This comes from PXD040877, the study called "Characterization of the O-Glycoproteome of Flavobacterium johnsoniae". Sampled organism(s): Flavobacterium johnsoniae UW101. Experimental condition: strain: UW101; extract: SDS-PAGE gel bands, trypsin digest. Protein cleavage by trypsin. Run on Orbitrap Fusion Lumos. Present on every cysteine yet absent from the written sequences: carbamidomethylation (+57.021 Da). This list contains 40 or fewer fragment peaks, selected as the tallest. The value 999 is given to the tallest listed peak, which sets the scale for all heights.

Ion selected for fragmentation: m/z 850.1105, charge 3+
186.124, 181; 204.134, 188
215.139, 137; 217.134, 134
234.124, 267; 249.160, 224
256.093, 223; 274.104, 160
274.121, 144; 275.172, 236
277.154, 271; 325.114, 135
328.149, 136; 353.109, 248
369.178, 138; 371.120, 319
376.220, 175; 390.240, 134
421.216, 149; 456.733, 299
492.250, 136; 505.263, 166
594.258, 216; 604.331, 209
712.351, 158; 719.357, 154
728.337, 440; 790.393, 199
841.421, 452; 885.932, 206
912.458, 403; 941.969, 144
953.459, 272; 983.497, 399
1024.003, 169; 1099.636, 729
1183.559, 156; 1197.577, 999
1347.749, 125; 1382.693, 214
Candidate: [Delta:H(2)C(2)]-IHSSYNLAAMSFTPTEIAAEIKK
Reliability: outside chance, 35%
Observed mass: 2547.310 Da
Annotation:
1099.636 → y10
841.421 → b7
728.337 → b6
912.458 → b8
983.497 → b9
456.733 → b8^2
1183.559 → b11-18
421.216 → b7^2
274.121 → int. AAM
328.149 → int. PTE
492.250 → b9^2
1347.749 → y12